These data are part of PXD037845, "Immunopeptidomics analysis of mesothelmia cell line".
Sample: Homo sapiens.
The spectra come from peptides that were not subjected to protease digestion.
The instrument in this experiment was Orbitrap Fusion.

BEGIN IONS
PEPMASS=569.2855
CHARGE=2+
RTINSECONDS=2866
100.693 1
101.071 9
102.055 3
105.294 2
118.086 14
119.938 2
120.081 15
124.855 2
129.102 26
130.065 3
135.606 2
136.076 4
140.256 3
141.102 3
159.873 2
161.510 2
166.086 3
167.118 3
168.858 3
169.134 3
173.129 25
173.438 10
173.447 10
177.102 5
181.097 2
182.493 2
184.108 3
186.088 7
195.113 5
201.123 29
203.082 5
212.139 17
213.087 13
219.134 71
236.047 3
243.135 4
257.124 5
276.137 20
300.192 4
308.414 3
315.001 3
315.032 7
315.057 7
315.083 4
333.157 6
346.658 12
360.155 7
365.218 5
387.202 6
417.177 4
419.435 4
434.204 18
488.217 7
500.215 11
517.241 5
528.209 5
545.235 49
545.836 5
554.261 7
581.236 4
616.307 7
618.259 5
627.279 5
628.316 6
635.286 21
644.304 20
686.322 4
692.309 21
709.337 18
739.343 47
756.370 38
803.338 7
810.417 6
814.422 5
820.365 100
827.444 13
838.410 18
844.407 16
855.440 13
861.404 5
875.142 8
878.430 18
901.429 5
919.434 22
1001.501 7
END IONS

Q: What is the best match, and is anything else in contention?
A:
1. KM[+15.9949]PDFGQVTV (0.99)

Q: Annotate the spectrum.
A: imm(Q) = 101.071, y(1) = 118.086, imm(F) = 120.081, y(2)-H2O = 201.123, b(2)-CH4SO = 212.139, y(2) = 219.134, b(2) = 276.137, y(3)-H2O = 300.192, FGQ internal = 333.157, b(6)++ = 346.658, PDF internal = 360.155, PDFG internal = 417.177, b(4) = 488.217, PDFGQ internal = 545.235, b(5)-NH3 = 618.259, b(5) = 635.286, PDFGQV internal = 644.304, b(6) = 692.309, b(7)-CH4SO = 756.370, b(7)-NH3 = 803.338, b(7) = 820.365, b(8)-CH4SO = 855.440, b(8)-H2O = 901.429, b(8) = 919.434

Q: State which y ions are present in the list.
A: y1 and y2.